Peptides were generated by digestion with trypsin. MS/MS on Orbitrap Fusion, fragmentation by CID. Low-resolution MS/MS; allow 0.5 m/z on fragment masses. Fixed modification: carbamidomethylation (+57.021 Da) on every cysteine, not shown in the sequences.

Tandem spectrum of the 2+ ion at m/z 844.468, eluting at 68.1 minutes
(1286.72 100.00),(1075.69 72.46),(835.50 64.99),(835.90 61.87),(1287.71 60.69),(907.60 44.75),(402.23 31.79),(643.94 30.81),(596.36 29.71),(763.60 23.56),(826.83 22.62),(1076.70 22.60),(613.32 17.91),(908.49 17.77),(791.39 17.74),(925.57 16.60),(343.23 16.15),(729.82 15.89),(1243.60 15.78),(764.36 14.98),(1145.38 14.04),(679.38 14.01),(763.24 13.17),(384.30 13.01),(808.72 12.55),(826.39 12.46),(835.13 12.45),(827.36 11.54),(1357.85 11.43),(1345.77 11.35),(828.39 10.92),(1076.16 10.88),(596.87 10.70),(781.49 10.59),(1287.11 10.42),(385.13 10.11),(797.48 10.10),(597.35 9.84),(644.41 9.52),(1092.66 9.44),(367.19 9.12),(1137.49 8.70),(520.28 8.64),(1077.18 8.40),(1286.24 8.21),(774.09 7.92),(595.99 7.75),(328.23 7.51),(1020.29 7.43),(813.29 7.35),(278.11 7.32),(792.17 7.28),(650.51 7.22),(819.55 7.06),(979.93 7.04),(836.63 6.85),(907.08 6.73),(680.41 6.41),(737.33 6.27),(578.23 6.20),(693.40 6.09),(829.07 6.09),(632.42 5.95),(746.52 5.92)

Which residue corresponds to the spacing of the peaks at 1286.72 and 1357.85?
The distance between the peaks is 71.13, which fits the residue mass of alanine (A), 71.04.

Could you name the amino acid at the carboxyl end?
Lysine, K.

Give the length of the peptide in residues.
17 amino acid residues.

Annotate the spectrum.
343.23  y3 +PVK
596.36  y6 +GPV
907.60  y9 +PTL
1075.69  y11 +PA
1286.72  y13 +PN
643.94  y13^2
1357.85  y14 +A
679.38  y14^2
402.23  b4
613.32  b6 +PN
781.49  b8 +PA
1092.66  b11 +PTL
1345.77  b14 +GPV
384.30  b4-H2O
693.40  b7-NH3
835.50  parent-H2O^2
908.49  y9 13C

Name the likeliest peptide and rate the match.
1. QTTAPNPAPTLGPVPVK - 0.99

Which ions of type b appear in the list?
b4, b6, b8, b11 and b14.